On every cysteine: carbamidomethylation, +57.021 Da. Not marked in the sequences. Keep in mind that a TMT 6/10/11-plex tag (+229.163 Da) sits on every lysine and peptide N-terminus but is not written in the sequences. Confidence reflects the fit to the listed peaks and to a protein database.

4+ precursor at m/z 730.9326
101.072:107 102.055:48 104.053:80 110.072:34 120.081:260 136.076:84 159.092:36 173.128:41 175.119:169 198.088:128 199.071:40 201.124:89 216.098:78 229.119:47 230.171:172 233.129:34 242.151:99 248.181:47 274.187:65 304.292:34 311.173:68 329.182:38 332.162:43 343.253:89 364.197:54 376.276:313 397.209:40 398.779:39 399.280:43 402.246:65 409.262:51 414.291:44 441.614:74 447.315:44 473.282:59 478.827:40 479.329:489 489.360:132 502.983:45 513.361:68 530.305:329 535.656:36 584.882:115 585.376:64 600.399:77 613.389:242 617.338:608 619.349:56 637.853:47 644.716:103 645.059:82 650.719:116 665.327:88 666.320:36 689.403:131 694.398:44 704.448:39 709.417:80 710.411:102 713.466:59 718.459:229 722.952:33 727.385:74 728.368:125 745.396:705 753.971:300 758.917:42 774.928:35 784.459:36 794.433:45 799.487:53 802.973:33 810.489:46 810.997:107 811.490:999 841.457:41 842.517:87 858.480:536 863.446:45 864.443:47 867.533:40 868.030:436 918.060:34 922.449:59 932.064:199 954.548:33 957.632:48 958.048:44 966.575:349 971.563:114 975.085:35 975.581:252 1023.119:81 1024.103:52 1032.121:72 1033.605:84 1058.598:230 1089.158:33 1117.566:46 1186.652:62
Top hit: IAVSKPNGPLADLQSLLQSGAQVR
How sure: confident
PTMs: only the fixed ones
Theoretical neutral mass: 2919.6911 Da
Matched intensity: 69%
Cleavages seen: 21 of 23
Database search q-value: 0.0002
Species: Rattus norvegicus
Precursor neutral mass: 2919.701 Da
Fragment matches: y1 +R at 175.119, y2 +V at 274.187, y3 +Q at 402.246, y4 +A at 473.282, y5 +G at 530.305, y6 +S at 617.338, y7 +Q at 745.396, y8 +L at 858.480, y9 +L at 971.563, y10 +S at 1058.598, y11 +Q at 1186.652, b1 +I at 343.253, b2 +A at 414.291, b3 +V at 513.361, b4 +S at 600.399, b5^2 +K at 479.329, b7^2 +PN at 584.882, b8^2 +G at 613.389, b10^2 +PL at 718.459, b11^2 +A at 753.971, b12^2 +D at 811.490, b13^2 +L at 868.030, b14^2 +Q at 932.064, b15^2 +S at 975.581, b16^2 +L at 1032.121, y7-H2O at 727.385, y7-NH3 at 728.368, y7-H2O^2 at 364.197, y8-NH3 at 841.457, y9-NH3 at 954.548, b12-NH3^2 at 802.973, b15-H2O^2 at 966.575, b16-H2O^2 at 1023.119, int(SL-CO) at 173.128, int(QS-H2O) at 198.088, int(SL) at 201.124, int(QS) at 216.098, int(DL) at 229.119, int(LQ) at 242.151, int(LQS-H2O) at 311.173, int(LQS) at 329.182, int(PLAD) at 397.209, immonium Q at 101.072, tag ion at 230.171

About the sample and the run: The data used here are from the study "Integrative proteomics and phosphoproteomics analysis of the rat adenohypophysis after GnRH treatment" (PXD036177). The sample originates from Rattus norvegicus. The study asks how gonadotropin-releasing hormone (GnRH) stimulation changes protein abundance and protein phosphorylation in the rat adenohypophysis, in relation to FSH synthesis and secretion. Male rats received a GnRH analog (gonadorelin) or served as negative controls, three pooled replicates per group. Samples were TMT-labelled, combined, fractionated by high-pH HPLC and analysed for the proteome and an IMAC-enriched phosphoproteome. Experimental condition: material: adenohypophysis; multiplexed conditions: negative control and GnRH (gonadorelin) treated. The protease used was trypsin. Instrument = Q Exactive HF; fragmentation = HCD.